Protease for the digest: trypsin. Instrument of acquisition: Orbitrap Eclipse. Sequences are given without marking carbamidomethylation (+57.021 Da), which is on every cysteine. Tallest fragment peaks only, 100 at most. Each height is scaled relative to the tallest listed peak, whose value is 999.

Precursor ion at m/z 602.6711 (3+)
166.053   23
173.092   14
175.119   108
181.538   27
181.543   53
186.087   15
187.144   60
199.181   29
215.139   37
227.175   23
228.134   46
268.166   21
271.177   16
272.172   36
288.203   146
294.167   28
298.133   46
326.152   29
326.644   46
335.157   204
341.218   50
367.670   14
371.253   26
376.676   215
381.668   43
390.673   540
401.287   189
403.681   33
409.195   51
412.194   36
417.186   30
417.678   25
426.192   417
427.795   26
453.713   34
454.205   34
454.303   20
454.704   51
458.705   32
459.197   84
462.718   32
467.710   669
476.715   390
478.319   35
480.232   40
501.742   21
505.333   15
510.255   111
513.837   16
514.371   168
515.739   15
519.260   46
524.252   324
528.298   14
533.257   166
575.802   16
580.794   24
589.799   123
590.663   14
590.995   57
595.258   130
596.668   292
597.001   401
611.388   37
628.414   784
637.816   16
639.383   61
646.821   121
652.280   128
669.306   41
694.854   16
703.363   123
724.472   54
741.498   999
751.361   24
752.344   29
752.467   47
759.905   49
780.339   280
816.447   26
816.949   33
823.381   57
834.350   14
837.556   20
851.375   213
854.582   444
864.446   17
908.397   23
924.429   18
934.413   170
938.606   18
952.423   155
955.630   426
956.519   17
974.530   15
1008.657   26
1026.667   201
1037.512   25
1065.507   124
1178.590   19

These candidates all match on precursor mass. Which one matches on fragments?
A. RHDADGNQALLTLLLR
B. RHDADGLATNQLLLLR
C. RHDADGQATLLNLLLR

RHDADGQATLLNLLLR, choice C.

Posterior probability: 99%
Interpreted peaks:
- 175.119: y1
- 288.203: y2
- 401.287: y3
- 514.371: y4
- 628.414: y5
- 741.498: y6
- 371.253: y6²⁺
- 854.582: y7
- 427.795: y7²⁺
- 955.630: y8
- 478.319: y8²⁺
- 1026.667: y9
- 513.837: y9²⁺
- 294.167: b2
- 409.195: b3
- 480.232: b4
- 595.258: b5
- 298.133: b5²⁺
- 652.280: b6
- 326.644: b6²⁺
- 780.339: b7
- 390.673: b7²⁺
- 851.375: b8
- 426.192: b8²⁺
- 952.423: b9
- 476.715: b9²⁺
- 1065.507: b10
- 533.257: b10²⁺
- 1178.590: b11
- 589.799: b11²⁺
- 646.821: b12²⁺
- 703.363: b13²⁺
- 759.905: b14²⁺
- 816.447: b15²⁺
- 271.177: y2-NH3
- 611.388: y5-NH3
- 724.472: y6-NH3
- 837.556: y7-NH3
- 938.606: y8-NH3
- 1008.657: y9-H2O
- 381.668: b7-H2O²⁺
- 834.350: b8-NH3
- 417.186: b8-H2O²⁺
- 417.678: b8-NH3²⁺
- 934.413: b9-H2O
- 467.710: b9-H2O²⁺
- 524.252: b10-H2O²⁺
- 580.794: b11-H2O²⁺
- 637.816: b12-H2O²⁺
- 694.854: b13-NH3²⁺
- 752.344: a7
- 823.381: a8
- 924.429: a9
- 1037.512: a10
- 596.668: prec-H2O³⁺
- 597.001: prec-NH3³⁺
- 173.092: AT internal
- 186.087: GQ internal
- 187.144: TL-CO internal
- 199.181: LL-CO internal
- 215.139: TL internal
- 227.175: LL internal
- 228.134: LN internal
- 341.218: LLN internal
- 454.303: LLNL internal
- 816.949: b15²⁺ isotope